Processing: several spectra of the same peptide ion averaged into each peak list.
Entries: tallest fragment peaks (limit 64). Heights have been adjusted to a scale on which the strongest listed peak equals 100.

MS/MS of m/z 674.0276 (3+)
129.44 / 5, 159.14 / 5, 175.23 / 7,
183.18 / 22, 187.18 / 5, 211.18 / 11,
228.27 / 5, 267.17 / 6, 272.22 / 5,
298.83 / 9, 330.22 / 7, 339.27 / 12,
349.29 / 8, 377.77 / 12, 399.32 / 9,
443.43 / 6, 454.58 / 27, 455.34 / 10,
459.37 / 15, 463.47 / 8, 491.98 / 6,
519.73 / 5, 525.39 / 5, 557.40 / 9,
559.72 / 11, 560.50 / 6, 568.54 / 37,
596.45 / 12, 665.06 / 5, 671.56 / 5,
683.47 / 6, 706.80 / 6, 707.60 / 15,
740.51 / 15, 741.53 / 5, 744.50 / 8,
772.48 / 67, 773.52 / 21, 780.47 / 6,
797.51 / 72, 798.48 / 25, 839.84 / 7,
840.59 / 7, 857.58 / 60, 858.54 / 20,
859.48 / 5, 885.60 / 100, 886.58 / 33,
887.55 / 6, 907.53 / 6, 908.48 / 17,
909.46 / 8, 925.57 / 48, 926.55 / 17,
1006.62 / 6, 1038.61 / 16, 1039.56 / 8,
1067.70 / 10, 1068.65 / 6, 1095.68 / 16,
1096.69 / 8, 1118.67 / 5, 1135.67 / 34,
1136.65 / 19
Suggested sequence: RTGLEGTGLPLQGGSHGNLR - 0.99
Molecular formula: C84H142N30O28
Cleavages seen: 11 of 19
Ions assigned:
- 175.23: y1
- 459.37: y4
- 596.45: y5
- 683.47: y6
- 740.51: y7
- 797.51: y8
- 399.32: y8++
- 925.57: y9
- 463.47: y9++
- 1038.61: y10
- 1135.67: y11
- 568.54: y11++
- 557.40: b5
- 772.48: b8
- 885.60: b9
- 443.43: b9++
- 491.98: b10++
- 1095.68: b11
- 780.47: y8-NH3
- 907.53: y9-H2O
- 908.48: y9-NH3
- 1118.67: y11-NH3
- 744.50: a8
- 857.58: a9
- 298.83: y5++ or b6-H2O++
- 741.53: y7 iso1
- 773.52: b8 iso1
- 798.48: y8 iso1
- 886.58: b9 iso1
- 909.46: y9-NH3 iso1
- 926.55: y9 iso1
- 1039.56: y10 iso1
- 1096.69: b11 iso1
- 1136.65: y11 iso1

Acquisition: Species: Zea mays. The fragments were produced by HCD. Fragments were measured at unit resolution, so match them within 0.5 m/z.